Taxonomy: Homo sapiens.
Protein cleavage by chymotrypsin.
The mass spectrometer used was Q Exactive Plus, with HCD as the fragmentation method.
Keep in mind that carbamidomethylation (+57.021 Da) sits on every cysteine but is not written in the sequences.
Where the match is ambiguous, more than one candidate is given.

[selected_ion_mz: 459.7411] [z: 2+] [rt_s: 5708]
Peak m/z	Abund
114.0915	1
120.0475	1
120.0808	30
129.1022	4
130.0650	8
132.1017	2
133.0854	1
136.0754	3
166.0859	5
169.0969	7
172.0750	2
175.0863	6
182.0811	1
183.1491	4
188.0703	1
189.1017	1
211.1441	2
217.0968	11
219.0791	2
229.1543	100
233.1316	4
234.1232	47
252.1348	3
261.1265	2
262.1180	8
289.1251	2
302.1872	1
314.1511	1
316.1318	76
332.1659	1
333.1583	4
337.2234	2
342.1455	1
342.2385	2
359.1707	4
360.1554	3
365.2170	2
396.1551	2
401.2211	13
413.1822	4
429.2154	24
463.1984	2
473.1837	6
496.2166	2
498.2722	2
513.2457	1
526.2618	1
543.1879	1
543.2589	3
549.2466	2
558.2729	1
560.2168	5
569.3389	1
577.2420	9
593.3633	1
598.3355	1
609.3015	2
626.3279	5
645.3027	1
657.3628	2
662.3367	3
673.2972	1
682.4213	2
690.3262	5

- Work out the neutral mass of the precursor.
  Take the m/z, subtract 1.00728, multiply what remains by 2, and you get 917.468 Da.

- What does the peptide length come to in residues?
  It contains 8 residues.

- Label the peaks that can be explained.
  114.0915 -> y1-H2O; 120.0808 -> F immonium; 132.1017 -> y1; 169.0969 -> internal PA; 211.1441 -> y2-H2O; 219.0791 -> internal AM(+15.99); 229.1543 -> y2; 233.1316 -> internal M(+15.99)I-CO; 234.1232 -> a2; 261.1265 -> internal M(+15.99)I; 262.1180 -> b2; 316.1318 -> internal PAM(+15.99); 332.1659 -> internal AM(+15.99)I; 342.1455 -> b3-NH3; 342.2385 -> y3; 359.1707 -> b3; 413.1822 -> b4-NH3; 429.2154 -> internal PAM(+15.99)I; 463.1984 -> internal FPAM(+15.99); 513.2457 -> b5-CH4SO; 549.2466 -> a5; 560.2168 -> b5-NH3; 577.2420 -> b5; 593.3633 -> y6-CH4SO; 626.3279 -> b6-CH4SO; 657.3628 -> y6; 662.3367 -> a6; 673.2972 -> b6-NH3; 690.3262 -> b6

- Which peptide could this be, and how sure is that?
  NFPAM(+15.99)IPL (0.99)